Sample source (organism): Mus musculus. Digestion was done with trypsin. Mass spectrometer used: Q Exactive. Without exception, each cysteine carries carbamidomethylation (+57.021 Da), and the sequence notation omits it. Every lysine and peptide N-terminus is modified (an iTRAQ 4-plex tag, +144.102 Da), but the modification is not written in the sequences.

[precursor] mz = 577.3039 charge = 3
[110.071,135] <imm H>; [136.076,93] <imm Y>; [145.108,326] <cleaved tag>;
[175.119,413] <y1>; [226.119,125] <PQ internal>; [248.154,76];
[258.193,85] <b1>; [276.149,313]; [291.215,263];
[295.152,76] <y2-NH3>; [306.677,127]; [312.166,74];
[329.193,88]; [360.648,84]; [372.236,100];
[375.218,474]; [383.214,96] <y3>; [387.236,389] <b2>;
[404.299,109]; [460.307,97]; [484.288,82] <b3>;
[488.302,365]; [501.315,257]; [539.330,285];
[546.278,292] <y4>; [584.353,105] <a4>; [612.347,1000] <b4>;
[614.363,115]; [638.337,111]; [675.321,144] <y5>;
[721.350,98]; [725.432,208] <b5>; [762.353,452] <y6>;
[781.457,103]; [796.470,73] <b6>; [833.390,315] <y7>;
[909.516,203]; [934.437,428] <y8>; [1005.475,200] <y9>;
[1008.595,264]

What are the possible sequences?
- LEPQIATASEYAHR [0.99]

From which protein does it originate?
Perilipin-3 (Plin3, Q9DBG5), residues 85 to 98.